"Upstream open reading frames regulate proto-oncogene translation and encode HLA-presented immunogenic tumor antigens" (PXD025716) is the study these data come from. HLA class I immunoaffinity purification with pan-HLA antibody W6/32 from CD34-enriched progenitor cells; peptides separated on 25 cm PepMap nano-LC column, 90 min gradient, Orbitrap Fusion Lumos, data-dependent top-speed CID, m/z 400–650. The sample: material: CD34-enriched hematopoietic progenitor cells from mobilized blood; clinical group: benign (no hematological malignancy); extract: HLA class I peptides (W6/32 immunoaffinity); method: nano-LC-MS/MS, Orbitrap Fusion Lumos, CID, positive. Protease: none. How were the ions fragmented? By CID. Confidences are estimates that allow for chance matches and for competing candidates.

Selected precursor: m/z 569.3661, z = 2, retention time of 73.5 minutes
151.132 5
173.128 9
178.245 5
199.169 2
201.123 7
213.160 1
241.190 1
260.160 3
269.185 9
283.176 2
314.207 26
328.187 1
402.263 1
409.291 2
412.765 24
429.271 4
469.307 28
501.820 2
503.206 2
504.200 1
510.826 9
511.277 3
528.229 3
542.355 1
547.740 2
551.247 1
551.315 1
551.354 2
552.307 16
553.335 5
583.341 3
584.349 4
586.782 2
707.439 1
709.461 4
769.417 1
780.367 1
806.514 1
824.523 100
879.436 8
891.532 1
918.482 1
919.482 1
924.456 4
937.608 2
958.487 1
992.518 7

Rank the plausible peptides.
SLLPGKLPTLV 0.99

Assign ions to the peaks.
a2 = 173.128; b2 = 201.123; y2-H2O = 213.160; PGK internal = 283.176; b3 = 314.207; y8 2+ = 412.765; y4 = 429.271; y9 2+ = 469.307; b10-H2O 2+ = 501.820; b10 2+ = 510.826; y5 = 542.355; b7 = 709.461; b8 = 806.514; y8 = 824.523; y9 = 937.608

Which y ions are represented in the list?
y4, y5, y8 and y9.

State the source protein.
WASH complex subunit 2A (WASHC2A, Q641Q2), residues 560 to 570.

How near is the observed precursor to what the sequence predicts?
The error is +0.7 ppm relative to the theoretical m/z of 569.3657.